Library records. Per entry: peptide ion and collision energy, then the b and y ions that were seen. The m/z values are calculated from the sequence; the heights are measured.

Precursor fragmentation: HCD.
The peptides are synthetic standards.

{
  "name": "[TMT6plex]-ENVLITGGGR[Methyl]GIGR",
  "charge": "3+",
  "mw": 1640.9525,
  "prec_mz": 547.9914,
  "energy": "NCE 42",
  "productMz": [175.119, 232.140, 343.706, 345.224, 359.213, 372.217, 402.246, 422.741, 473.256, 479.283, 535.825, 572.324, 585.359, 620.864, 642.381, 649.375, 685.408, 686.406, 705.917, 734.428, 743.427, 798.492, 844.475, 899.540, 957.559, 1013.583, 1070.643],
  "y": [27.0, 7.0, 3.0, 4.0, 20.0, 6.0, 24.0, 9.0, 70.0, 7.0, 13.0, 100.0, 8.0, 2.0, 16.0, 1.0, 52.0, 16.0, 2.0, 8.0, 38.0, 8.0, 6.0, 1.0, 4.0, 1.0, 3.0],
  "assignment": ["y(1)", "y(2)", "y(7)++", "y(3)", "b(1)", "y(8)++", "y(4)", "y(9)++", "b(2)", "y(10)++", "y(11)++", "b(3)", "y(12)++", "b(10)++", "y(13)++", "b(11)++", "b(4)", "y(7)", "b(12)++", "b(13)++", "y(8)", "b(5)", "y(9)", "b(6)", "y(10)", "b(8)", "y(11)"]
}

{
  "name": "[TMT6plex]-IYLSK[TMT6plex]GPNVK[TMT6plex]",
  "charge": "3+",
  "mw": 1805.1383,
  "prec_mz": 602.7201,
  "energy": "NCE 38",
  "productMz": [343.254, 343.724, 372.234, 376.276, 475.344, 506.318, 532.349, 550.863, 560.860, 589.387, 594.379, 619.402, 650.921, 666.408, 686.440, 706.434, 715.942, 732.453, 743.461, 1063.692, 1187.751, 1331.809],
  "y": [97.0, 4.0, 2.0, 96.0, 21.0, 51.0, 35.0, 19.0, 34.0, 10.0, 54.0, 36.0, 42.0, 31.0, 37.0, 15.0, 16.0, 100.0, 68.0, 3.0, 5.0, 2.0],
  "assignment": ["b(1)", "y(4)++", "y(5)++", "y(1)", "y(2)", "b(2)", "b(5)++", "y(6)++", "b(6)++", "y(3)", "y(7)++", "b(3)", "y(8)++", "b(8)++", "y(4)", "b(4)", "b(9)++", "y(9)++", "y(5)", "b(5)", "y(7)", "b(8)"]
}

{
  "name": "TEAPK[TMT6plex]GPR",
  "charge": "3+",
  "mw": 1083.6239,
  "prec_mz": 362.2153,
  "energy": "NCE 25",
  "productMz": [175.119, 231.098, 302.135, 329.193, 343.729, 392.256, 427.774, 492.295],
  "y": [2.0, 27.0, 3.0, 4.0, 6.0, 74.0, 100.0, 24.0],
  "assignment": ["y(1)", "b(2)", "b(3)", "y(3)", "y(4)++", "y(5)++", "y(6)++", "y(7)++"]
}

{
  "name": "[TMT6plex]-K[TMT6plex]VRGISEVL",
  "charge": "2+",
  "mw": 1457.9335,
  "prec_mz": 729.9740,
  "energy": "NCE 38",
  "productMz": [132.102, 231.170, 450.313, 506.855, 550.371, 587.428, 614.893, 664.427, 773.452, 872.520, 1228.778],
  "y": [3.0, 6.0, 5.0, 5.0, 7.0, 7.0, 100.0, 31.0, 4.0, 7.0, 3.0],
  "assignment": ["y(1)", "y(2)", "b(4)++", "b(5)++", "b(6)++", "b(1)", "b(7)++", "b(8)++", "y(7)", "y(8)", "b(7)"]
}

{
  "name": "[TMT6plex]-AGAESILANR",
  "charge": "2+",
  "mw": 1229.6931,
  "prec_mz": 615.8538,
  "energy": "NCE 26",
  "productMz": [175.119, 289.162, 301.207, 358.229, 360.199, 429.266, 473.283, 558.308, 586.367, 645.341, 673.399, 758.425, 802.442, 871.509, 873.479, 930.500, 942.546, 1056.589],
  "y": [100.0, 8.0, 78.0, 16.0, 17.0, 28.0, 14.0, 90.0, 11.0, 38.0, 82.0, 99.0, 21.0, 86.0, 16.0, 97.0, 63.0, 86.0],
  "assignment": ["y(1)", "y(2)", "b(1)", "b(2)", "y(3)", "b(3)", "y(4)", "b(4)", "y(5)", "b(5)", "y(6)", "b(6)", "y(7)", "b(7)", "y(8)", "y(9)", "b(8)", "b(9)"]
}

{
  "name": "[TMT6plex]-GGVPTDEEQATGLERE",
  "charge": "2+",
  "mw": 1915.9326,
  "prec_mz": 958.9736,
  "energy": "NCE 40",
  "productMz": [148.060, 287.192, 304.162, 344.213, 433.204, 443.282, 546.288, 603.310, 641.382, 704.357, 756.409, 775.394, 885.452, 903.453, 1014.494, 1032.496, 1142.553, 1161.538, 1213.590, 1276.565, 1377.613, 1474.666, 1630.755],
  "y": [2.0, 16.0, 25.0, 100.0, 4.0, 92.0, 3.0, 8.0, 7.0, 7.0, 29.0, 8.0, 15.0, 15.0, 14.0, 15.0, 6.0, 24.0, 2.0, 3.0, 2.0, 13.0, 1.0],
  "assignment": ["y(1)", "b(1)", "y(2)", "b(2)", "y(3)", "b(3)", "y(4)", "y(5)", "b(5)", "y(6)", "b(6)", "y(7)", "b(7)", "y(8)", "b(8)", "y(9)", "b(9)", "y(10)", "b(10)", "y(11)", "y(12)", "y(13)", "y(15)"]
}

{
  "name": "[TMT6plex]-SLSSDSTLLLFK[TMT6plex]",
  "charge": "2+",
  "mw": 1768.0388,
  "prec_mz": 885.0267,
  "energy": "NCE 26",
  "productMz": [317.202, 376.276, 430.286, 517.318, 523.344, 604.350, 636.428, 719.377, 749.512, 806.409, 862.596, 907.457, 963.644, 1020.541, 1050.676, 1133.625, 1165.703, 1246.709, 1252.735, 1339.767, 1393.778, 1452.851],
  "y": [22.0, 71.0, 31.0, 22.0, 75.0, 11.0, 50.0, 100.0, 34.0, 12.0, 18.0, 21.0, 12.0, 35.0, 76.0, 44.0, 13.0, 44.0, 14.0, 27.0, 33.0, 11.0],
  "assignment": ["b(1)", "y(1)", "b(2)", "b(3)", "y(2)", "b(4)", "y(3)", "b(5)", "y(4)", "b(6)", "y(5)", "b(7)", "y(6)", "b(8)", "y(7)", "b(9)", "y(8)", "b(10)", "y(9)", "y(10)", "b(11)", "y(11)"]
}

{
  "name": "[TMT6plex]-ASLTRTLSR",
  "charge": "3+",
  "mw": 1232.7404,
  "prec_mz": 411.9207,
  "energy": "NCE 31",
  "productMz": [175.119, 262.151, 375.235, 379.740, 388.239, 430.264, 467.277, 476.283, 486.806, 501.323, 530.322, 602.371],
  "y": [100.0, 33.3, 50.0, 33.3, 83.3, 16.7, 33.3, 100.0, 33.3, 100.0, 83.3, 16.7],
  "assignment": ["y(1)", "y(2)", "y(3)", "b(5)++", "b(2)", "b(6)++", "y(8)++", "y(4)", "b(7)++", "b(3)", "b(8)++", "b(4)"]
}